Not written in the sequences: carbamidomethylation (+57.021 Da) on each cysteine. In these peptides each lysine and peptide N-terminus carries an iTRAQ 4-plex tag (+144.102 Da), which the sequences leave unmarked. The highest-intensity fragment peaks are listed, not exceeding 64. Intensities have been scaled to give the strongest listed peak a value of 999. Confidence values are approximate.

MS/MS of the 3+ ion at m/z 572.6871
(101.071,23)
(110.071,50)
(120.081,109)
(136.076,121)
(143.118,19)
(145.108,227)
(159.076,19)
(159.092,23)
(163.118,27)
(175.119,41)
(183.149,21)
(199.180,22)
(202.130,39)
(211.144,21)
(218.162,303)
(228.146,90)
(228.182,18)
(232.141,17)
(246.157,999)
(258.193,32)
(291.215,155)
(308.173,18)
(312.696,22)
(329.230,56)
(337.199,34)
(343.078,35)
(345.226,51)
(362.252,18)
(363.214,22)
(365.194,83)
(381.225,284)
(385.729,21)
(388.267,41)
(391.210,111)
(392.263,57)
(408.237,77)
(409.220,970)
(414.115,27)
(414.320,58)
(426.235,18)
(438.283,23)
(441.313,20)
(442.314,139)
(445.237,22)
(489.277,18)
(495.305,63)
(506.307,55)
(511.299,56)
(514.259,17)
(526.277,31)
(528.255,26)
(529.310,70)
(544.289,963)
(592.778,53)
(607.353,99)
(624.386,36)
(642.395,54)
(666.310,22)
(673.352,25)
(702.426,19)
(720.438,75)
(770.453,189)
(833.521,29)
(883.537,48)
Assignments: {"y1 +K": 291.215, "y2 +T": 392.263, "y3 +N": 506.307, "y4 +T": 607.353, "y5 +L": 720.438, "y6 +L": 833.521, "b1 +S": 232.141, "b2 +L": 345.226, "b4 +PS": 529.310, "b5 +L": 642.395, "b6 +Q": 770.453, "b7 +I": 883.537, "y3-NH3": 489.277, "y5-H2O": 702.426, "b4-H2O": 511.299, "b5-H2O": 624.386, "Q immonium": 101.071, "intact tag": 145.108}
Call: SLPSLQILLTNTK
Reliability: very strong
PTMs: only the fixed ones | Chemical formula: C72[13C]6H138N18[15N]2O22 | Calculated monoisotopic mass: 1715.0437 Da | Mass error: -2.4 ppm | Bond coverage: 11 of 12 | Source protein: Mevalonate kinase (Mvk, Q9R008) | Location: 226-238 | Measured neutral mass: 1715.039 Da | Order not shown by the fragments: P3-S4

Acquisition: The sample was sourced from Mus musculus. Peptides were produced with trypsin as the protease. Analysis was carried out on Q Exactive.